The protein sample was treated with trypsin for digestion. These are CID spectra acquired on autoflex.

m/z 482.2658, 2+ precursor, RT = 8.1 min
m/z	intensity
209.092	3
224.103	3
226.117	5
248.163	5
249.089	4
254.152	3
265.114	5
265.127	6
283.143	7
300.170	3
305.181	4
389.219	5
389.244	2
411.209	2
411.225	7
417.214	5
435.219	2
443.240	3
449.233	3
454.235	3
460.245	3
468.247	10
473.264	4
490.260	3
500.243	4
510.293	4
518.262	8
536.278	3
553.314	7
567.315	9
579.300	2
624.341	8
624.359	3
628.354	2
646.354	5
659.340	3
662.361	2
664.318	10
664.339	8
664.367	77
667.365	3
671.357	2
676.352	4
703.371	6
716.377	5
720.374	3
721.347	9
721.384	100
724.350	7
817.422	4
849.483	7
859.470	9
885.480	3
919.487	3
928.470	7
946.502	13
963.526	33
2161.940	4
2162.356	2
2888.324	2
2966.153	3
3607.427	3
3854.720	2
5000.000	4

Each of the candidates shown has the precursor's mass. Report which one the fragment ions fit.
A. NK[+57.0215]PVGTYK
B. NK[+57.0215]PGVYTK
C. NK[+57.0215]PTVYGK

NK[+57.0215]PGVYTK, labeled B. Matched b and y ions stand at 8 for A, 10 for B and 5 for C.

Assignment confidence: fairly confident
Ions assigned: 248.163 -> y2, 254.152 -> int. PGV, 283.143 -> b2-NH3, 300.170 -> b2, 411.225 -> y3, 417.214 -> int. PGVY, 473.264 -> parent-H2O++, 510.293 -> y4, 518.262 -> int. PGVYT, 536.278 -> b5-NH3, 553.314 -> b5, 567.315 -> y5, 646.354 -> y6-H2O, 664.367 -> y6, 716.377 -> b6, 817.422 -> b7, 849.483 -> y7, 963.526 -> parent